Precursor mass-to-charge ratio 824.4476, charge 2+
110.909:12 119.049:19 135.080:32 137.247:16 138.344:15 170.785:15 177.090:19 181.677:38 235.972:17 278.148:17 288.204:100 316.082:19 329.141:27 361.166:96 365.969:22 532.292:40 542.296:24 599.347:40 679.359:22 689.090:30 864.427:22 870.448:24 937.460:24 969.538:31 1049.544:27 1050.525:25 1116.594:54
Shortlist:
1) (-17.03)-QLVAHFQEIPVDLR	0.90
Calculated mass: 1646.8780 Da
Intensity explained: 38%
Cleavages seen: 4 of 13
Measured neutral mass: 1646.881 Da
Residues whose order the peaks leave open: Q1-H5, Q7-I9, P10-D12, L13-R14
Annotated peaks:
288.20 y(2)
532.29 b(5)
599.35 y(5)
679.36 b(6)
969.54 y(8)
1049.54 b(9)
1116.59 y(9)

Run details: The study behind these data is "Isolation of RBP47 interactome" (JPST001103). Sample organism: Arabidopsis thaliana. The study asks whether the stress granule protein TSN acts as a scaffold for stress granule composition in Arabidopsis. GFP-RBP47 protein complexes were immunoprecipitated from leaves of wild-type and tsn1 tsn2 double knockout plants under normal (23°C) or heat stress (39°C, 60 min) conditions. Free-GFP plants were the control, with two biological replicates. Sample conditions: material: leaf; extract: anti-GFP immunoprecipitate, on-bead tryptic digest. Digested with trypsin. Mass spectrometer used: LTQ Orbitrap.